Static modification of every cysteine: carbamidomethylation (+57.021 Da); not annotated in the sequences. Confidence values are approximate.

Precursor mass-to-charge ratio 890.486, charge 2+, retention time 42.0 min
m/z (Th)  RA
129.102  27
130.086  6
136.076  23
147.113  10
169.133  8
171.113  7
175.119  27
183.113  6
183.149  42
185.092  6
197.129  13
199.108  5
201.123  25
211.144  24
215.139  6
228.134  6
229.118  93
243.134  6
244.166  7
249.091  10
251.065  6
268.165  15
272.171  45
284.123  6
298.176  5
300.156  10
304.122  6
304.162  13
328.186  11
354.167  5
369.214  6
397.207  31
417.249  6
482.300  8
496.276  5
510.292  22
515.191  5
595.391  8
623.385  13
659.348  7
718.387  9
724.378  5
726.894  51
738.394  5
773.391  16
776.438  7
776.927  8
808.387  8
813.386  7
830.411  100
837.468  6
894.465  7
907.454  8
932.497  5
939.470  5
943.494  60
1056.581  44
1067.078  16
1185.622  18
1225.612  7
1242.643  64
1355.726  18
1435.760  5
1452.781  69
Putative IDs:
#1 VEVPLGELLGNNQIER | 0.99
PTMs: none
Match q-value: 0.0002
Observed mass: 1778.957 Da
Residues the ladder does not order: V1-E2, N12-Q13
Ion assignments: 175.119 [y1], 304.162 [y2], 417.249 [y3], 659.348 [y5], 773.391 [y6], 830.411 [y7], 943.494 [y8], 1056.581 [y9], 1185.622 [y10], 1242.643 [y11], 1355.726 [y12], 1452.781 [y13], 726.894 [y13^2], 229.118 [b2], 328.186 [b3], 837.468 [b8], 813.386 [y7-NH3], 1225.612 [y11-NH3], 1435.760 [y13-NH3], 718.387 [y13-NH3^2], 201.123 [a2], 169.133 [internal-VP-CO], 171.113 [internal-LG], 183.149 [internal-PL-CO], 197.129 [internal-VP], 211.144 [internal-PL], 215.139 [internal-EL-CO], 243.134 [internal-EL], 268.165 [internal-PLG], 300.156 [internal-LGE], 397.207 [internal-PLGE], 510.292 [internal-PLGEL]

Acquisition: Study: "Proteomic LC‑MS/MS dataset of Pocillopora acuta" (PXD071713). The sample derives from Pocillopora acuta. The sample: material: whole larvae (pool of 10); time: stage 4 settler. Enzyme: trypsin. MS2 spectra: HCD, acquired on Q Exactive HF.